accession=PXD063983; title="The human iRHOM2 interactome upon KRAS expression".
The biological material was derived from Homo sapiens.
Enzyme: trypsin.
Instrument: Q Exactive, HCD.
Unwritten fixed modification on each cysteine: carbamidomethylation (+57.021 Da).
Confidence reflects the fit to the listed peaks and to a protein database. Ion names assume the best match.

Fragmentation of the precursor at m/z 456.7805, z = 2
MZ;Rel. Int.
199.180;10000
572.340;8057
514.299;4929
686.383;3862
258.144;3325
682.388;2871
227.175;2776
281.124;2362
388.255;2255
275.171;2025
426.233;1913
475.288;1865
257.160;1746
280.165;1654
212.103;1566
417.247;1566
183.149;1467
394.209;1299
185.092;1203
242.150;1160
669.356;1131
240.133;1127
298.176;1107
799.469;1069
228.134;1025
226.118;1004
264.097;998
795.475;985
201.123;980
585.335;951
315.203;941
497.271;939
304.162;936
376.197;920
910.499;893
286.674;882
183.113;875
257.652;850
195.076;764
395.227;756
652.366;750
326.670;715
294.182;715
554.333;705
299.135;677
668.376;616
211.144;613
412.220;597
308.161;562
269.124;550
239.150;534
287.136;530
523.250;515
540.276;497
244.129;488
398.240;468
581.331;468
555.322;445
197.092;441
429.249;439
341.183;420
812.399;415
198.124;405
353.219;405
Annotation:
275.17	y2
388.26	y3
475.29	y4
572.34	y5
286.67	y5(2+)
686.38	y6
799.47	y7
227.18	b2
257.16	y2-H2O
258.14	y2-NH3
554.33	y5-H2O
668.38	y6-H2O
669.36	y6-NH3
199.18	a2
183.11	internal SL-H2O
185.09	internal PS
201.12	internal SL
212.10	internal NP
228.13	internal LN
242.15	internal LQ
280.17	internal PSL-H2O
281.12	internal NPS-H2O
298.18	internal PSL
299.14	internal NPS
412.22	internal LNPS
426.23	internal PSLQ
Sequences that fit: {"LLNPSLQK": "99%"}
PTMs: none
Elemental formula: C41H73N11O12
Theoretical neutral mass: 911.5440 Da
Precursor mass error: +2.7 ppm
Protein: Exportin-5 (XPO5, Q9HAV4)
Position in protein: 1133-1140
Species: Homo sapiens
Neutral mass: 911.546 Da
Order not shown by the fragments: Q7-K8